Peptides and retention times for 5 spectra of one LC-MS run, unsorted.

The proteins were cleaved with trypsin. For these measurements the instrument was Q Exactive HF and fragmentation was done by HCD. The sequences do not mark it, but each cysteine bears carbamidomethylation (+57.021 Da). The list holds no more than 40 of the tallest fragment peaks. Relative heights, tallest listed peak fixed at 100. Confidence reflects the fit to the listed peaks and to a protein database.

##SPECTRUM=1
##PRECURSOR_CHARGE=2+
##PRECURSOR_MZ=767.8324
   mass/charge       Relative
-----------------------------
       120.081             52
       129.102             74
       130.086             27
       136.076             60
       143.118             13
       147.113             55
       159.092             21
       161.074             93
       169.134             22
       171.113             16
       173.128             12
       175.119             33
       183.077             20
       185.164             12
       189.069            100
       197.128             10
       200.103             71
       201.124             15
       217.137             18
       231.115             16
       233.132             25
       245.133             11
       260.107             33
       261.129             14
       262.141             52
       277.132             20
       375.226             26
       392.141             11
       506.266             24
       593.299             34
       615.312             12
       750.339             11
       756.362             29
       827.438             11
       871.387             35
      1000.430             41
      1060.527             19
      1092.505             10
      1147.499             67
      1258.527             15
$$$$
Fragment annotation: y1 147.113, y2 262.141, y3 375.226, y4 506.266, y5 593.299, y6 756.362, y7 871.387, y8 1000.430, y9 1147.499, b2 189.069, b3 260.107, y1-H2O 129.102, y1-NH3 130.086, y10-NH3 1258.527, a2 161.074, int(AQ) 200.103, int(MI-CO) 217.137, int(MI) 245.133, immonium F 120.081, immonium Y 136.076
What it could be:
1. GMAQFEDYSMIDK | very high
tR = 32.0 min

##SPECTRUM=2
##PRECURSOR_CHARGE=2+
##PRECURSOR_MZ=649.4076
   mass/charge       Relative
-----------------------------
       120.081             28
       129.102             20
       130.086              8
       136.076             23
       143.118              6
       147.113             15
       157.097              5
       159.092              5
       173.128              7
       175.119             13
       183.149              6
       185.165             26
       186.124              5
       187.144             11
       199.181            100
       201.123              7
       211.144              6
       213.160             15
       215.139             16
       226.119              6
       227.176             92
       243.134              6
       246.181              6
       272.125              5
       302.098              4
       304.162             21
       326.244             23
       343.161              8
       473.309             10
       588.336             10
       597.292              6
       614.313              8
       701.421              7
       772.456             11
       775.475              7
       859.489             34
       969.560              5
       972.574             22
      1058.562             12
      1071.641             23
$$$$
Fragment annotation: y1 147.113, y2 246.181, y4 473.309, y5 588.336, y6 701.421, y7 772.456, y8 859.489, y9 972.574, y10 1071.641, b2 227.176, b3 326.244, y1-H2O 129.102, y1-NH3 130.086, a2 199.181, int(LS-CO) 173.128, int(IV-CO) 185.165, int(LS) 201.123, int(IV) 213.160, int(IDN) 343.161
What it could be:
1. IIVLSAIDNLVK | very high
tR = 43.9 min

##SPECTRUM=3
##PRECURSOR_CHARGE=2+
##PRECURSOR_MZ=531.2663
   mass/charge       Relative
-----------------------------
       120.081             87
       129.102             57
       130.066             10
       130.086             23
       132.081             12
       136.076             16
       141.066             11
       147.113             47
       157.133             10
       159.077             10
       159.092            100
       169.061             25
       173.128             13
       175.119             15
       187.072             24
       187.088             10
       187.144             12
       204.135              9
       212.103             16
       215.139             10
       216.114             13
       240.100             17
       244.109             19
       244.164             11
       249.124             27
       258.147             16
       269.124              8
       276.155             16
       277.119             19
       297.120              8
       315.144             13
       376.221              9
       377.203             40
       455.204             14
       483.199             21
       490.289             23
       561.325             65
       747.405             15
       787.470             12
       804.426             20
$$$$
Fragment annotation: y1 147.113, y2 276.155, y3 377.203, y4 490.289, y5 561.325, y6 747.405, y7 804.426, b2 187.072, y1-H2O 129.102, y1-NH3 130.086, y2-H2O 258.147, b2-H2O 169.061, b3-H2O 240.100, b4-H2O 297.120, b5-H2O 483.199, a2 159.077, int(LT-CO) 187.144, int(LT) 215.139, int(GW-CO) 216.114, int(GW) 244.109, int(AGW) 315.144, immonium W 159.092
What it could be:
1. EGAGWALTEK | very high
tR = 24.0 min

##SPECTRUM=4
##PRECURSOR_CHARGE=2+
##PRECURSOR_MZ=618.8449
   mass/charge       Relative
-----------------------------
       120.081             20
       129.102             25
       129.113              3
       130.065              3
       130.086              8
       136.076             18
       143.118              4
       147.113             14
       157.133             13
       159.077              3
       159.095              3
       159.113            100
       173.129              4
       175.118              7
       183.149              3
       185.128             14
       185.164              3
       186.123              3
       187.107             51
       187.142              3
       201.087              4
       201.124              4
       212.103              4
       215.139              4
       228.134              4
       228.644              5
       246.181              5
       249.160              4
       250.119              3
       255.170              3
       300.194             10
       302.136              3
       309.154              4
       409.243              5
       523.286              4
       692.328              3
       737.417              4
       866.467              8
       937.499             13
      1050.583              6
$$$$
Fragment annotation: y1 147.113, y2 246.181, y3 409.243, y4 523.286, y6 737.417, y7 866.467, y8 937.499, y9 1050.583, b2 187.107, b3 300.194, y1-H2O 129.102, y1-NH3 130.086, a2 159.113, int(LA-CO) 157.133, int(LA) 185.128, int(TL-CO) 187.142, int(AE) 201.087, int(TL) 215.139, int(LN) 228.134, int(AET) 302.136, immonium Y 136.076
What it could be:
1. SVLAETLNYVK | very high
tR = 33.5 min

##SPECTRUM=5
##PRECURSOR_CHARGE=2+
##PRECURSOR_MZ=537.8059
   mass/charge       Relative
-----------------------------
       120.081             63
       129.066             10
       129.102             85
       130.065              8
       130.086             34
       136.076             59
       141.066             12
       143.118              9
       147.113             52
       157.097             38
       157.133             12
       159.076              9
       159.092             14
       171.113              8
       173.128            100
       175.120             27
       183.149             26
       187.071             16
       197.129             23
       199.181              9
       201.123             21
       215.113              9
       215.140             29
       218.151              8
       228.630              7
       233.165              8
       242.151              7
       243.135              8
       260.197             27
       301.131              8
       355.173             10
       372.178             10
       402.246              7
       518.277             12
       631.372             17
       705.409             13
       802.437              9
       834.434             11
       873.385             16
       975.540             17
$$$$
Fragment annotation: y1 147.113, y2 260.197, y4 518.277, y5 631.372, y9 975.540, b2 157.097, y1-NH3 130.086, a2 129.102, int(IEE) 372.178
What it could be:
1. VGSSIIEELK | very high
tR = 29.5 min